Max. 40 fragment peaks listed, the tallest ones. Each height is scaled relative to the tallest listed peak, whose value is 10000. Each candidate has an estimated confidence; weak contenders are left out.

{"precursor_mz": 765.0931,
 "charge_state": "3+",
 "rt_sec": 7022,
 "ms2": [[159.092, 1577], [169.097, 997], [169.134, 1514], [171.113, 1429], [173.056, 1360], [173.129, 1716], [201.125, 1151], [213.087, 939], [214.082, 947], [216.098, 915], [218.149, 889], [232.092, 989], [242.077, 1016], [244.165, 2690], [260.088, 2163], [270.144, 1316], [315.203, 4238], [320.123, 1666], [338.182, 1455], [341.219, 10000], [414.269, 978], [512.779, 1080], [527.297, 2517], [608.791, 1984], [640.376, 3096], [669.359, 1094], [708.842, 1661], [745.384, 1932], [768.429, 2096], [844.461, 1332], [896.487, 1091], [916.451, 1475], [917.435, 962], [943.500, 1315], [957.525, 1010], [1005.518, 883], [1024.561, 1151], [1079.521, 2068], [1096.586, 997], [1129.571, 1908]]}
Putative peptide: RDALALQQAGAQLIVMEAVPAK (firm)
Mods: none; Calculated mass: 2292.2624 Da; Precursor mass error: -2.1 ppm; Matched intensity: 32%; Cleavages seen: 11 of 21; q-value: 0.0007; Neutral mass: 2292.257 Da; Stretches of unproven order: R1-A5, A9-G10, A11-L13, M16-A18, A21-K22
Fragment matches: [(201.125, "y2-NH3"), (218.149, "y2"), (315.203, "y3"), (414.269, "y4"), (512.779, "b10²⁺"), (527.297, "b5"), (640.376, "b6"), (745.384, "y7"), (768.429, "b7"), (844.461, "y8"), (896.487, "b8"), (957.525, "y9"), (1024.561, "b10")]

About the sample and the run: Species sampled: Cupriavidus metallidurans CH34. Protease used: trypsin. Setup: Orbitrap Exploris 480, HCD.